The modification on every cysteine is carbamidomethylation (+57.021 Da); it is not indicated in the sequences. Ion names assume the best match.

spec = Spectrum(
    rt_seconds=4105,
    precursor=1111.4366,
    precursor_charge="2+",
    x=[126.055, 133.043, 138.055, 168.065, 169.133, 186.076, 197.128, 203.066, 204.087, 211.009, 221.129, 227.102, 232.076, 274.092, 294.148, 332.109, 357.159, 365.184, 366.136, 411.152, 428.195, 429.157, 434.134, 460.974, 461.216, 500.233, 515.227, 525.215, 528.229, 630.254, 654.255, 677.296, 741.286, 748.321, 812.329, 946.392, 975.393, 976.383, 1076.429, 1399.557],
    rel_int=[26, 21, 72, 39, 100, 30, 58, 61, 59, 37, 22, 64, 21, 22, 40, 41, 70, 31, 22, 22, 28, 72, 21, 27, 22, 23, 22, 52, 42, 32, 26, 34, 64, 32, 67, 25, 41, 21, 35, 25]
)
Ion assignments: 294.148 = y2 +M[Oxidation]K | 365.184 = y3 +A | 525.215 = y4 +C | 654.255 = y5 +E | 741.286 = y6 +S | 812.329 = y7 +A | 975.393 = y8 +Y | 1076.429 = y9 +T | 203.066 = b2 +SD | 332.109 = b3 +E | 429.157 = b4 +P | 528.229 = b5 +V | 461.216 = y4-CH4SO | 677.296 = y6-CH4SO | 411.152 = b4-H2O | 500.233 = a5 | 357.159 = internal PVC | 428.195 = internal PVCA | 434.134 = internal CASD | 515.227 = internal PVCAS | 630.254 = internal PVCASD | 133.043 = immonium C(cam)
Best match: SDEPVCASDNATYASECAM[Oxidation]K
Estimated confidence: 0.99
Calculated monoisotopic mass: 2220.8609 Da; Precursor error: -1.0 ppm; Bond coverage: 12 of 19; Protein match: Follistatin (FST, P19883); Observed mass: 2220.859 Da

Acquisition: The analysed material came from Homo sapiens. Digestion was done with trypsin. The peptide ions were fragmented by HCD.